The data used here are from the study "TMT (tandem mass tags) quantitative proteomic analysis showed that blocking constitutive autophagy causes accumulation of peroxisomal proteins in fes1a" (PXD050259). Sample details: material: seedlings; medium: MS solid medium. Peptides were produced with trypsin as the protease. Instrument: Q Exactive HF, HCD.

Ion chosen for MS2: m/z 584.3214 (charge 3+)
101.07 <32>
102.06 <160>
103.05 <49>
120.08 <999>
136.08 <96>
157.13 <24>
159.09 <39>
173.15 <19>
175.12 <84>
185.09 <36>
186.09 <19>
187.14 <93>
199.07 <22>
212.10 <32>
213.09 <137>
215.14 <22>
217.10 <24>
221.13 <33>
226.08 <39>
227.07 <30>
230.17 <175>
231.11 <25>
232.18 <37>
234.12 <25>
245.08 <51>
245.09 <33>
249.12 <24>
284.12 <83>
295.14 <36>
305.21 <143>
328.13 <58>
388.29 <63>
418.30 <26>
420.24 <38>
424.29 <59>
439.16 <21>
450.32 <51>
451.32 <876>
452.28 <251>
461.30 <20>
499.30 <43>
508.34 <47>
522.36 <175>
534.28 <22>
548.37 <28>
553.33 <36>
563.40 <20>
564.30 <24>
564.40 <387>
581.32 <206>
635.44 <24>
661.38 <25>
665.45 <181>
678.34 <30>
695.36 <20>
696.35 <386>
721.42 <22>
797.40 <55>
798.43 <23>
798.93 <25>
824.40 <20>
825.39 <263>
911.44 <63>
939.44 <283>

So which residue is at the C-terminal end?
Lysine, i.e. K.

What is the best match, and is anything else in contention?
[+304.2071]-FEDENFTLK[+304.2071], 99%

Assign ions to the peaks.
102.06 -> imm E; 120.08 -> imm F; 187.14 -> int. TL-CO; 215.14 -> int. TL; 221.13 -> int. FT-CO; 227.07 -> int. ED-H2O; 231.11 -> int. FT-H2O; 245.08 -> int. ED; 249.12 -> int. FT; 305.21 -> intact tag; 424.29 -> a1; 451.32 -> y1; 452.28 -> b1; 553.33 -> a2; 564.40 -> y2; 581.32 -> b2; 665.45 -> y3; 678.34 -> b3-H2O; 696.35 -> b3; 797.40 -> a4; 825.39 -> b4; 911.44 -> a5; 939.44 -> b5

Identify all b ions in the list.
b1, b2, b3, b4 and b5.

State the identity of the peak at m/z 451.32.
The signal at m/z 451.32 is annotated y1: the last residue (K), charge 1+.

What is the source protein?
Peptidyl-prolyl cis-trans isomerase CYP20-3, chloroplastic (CYP20-3, P34791), residues 174 to 182; the same sequence is also encoded elsewhere (other genes: 2).

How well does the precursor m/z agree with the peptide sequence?
Expected m/z 584.3218; deviation -0.6 ppm.